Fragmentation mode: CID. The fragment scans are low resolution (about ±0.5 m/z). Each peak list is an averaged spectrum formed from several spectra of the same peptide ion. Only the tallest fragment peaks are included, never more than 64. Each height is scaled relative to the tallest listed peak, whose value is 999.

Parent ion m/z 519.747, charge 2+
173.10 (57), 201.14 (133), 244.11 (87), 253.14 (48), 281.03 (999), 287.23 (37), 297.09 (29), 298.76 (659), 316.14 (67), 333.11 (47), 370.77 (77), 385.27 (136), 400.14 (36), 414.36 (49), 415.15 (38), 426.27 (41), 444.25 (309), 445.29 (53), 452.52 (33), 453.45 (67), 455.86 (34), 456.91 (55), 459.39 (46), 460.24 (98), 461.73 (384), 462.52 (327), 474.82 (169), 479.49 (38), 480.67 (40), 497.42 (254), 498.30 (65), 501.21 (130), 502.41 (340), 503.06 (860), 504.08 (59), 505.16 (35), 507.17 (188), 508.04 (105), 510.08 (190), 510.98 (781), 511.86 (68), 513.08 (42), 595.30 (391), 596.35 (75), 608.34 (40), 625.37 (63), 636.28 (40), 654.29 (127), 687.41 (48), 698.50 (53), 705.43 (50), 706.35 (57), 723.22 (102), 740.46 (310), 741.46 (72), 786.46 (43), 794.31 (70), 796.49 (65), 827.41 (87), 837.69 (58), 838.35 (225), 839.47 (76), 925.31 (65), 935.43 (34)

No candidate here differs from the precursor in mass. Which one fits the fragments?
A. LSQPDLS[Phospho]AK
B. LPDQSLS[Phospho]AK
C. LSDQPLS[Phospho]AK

LSDQPLS[Phospho]AK, option C.

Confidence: 99%
Identified fragments: 510.98 -> precursor-18(2+), 595.30 -> y5, 740.46 -> y7-98, 444.25 -> b4, 497.42 -> y5-98, 838.35 -> y7, 385.27 -> y3, 201.14 -> b2, 654.29 -> b6, 723.22 -> y6, 827.41 -> y8-98, 839.47 -> y7 iso1, 596.35 -> y5 iso1, 741.46 -> y7-98 iso1, 794.31 -> b8-98, 316.14 -> b3, 925.31 -> y8, 625.37 -> y6-98, 173.10 -> a2, 706.35 -> y6-17, 445.29 -> b4 iso1, 705.43 -> y6-18, 426.27 -> b4-18, 636.28 -> b6-18, 287.23 -> y3-98